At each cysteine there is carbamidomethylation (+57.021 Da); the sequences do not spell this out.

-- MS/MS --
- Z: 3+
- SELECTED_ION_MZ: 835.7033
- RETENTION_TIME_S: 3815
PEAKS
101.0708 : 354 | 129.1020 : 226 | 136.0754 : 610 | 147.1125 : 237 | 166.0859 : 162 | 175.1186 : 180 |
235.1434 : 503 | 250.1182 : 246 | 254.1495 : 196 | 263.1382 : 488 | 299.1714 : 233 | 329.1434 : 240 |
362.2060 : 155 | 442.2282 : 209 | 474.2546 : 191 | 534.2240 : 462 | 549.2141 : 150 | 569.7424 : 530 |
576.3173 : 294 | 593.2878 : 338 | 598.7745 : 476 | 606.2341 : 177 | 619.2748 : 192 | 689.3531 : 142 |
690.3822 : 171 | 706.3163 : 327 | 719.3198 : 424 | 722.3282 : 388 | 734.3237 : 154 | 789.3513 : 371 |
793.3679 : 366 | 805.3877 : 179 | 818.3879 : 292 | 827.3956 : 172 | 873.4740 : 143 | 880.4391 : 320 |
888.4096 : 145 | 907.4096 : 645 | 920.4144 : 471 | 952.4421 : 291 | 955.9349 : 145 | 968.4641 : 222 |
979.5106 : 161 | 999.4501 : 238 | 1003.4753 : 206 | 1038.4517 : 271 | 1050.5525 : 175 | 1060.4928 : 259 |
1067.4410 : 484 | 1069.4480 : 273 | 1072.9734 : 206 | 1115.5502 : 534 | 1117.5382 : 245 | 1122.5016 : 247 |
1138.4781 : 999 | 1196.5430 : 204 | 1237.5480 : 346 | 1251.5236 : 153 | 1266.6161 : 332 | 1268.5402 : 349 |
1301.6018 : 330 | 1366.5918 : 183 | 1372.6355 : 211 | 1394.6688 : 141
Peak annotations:
y1-H2O: 129.1020
Y immonium: 136.0754
y1: 147.1125
b9^2+: 534.2240
b10^2+: 569.7424
y6: 593.2878
b11^2+: 619.2748
y7: 722.3282
b13^2+: 734.3237
b7: 789.3513
y8: 793.3679
y9: 907.4096
y10: 1038.4517
b9: 1067.4410
b10: 1138.4781
b11: 1237.5480
y12-NH3: 1251.5236
y12: 1268.5402
b12: 1366.5918
Top hit: RPDGTFDYDAVETMNAESTNGSK
Certainty: near certain, 99%
Mods: none | Formula: C103H157N29O42S | Error: +4.8 ppm | Matched intensity: 39% | Backbone bonds with an ion: 11 of 22 | Order not fixed by the main ion series: R1-D7, Y8-D9, S18-S22
Probable second peptide in the scan: YVVM[Oxidation]SAPSKDDTPM[Oxidation]FVCGVNEK (3+), giving b2 263.1382, b3 362.2060, y6 706.3163, y7 805.3877, y10 1196.5430

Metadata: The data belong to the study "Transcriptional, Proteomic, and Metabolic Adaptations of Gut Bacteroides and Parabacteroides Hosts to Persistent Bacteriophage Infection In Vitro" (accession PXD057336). The protease here was trypsin. Instrument: Orbitrap Exploris 480 (fragmentation by HCD).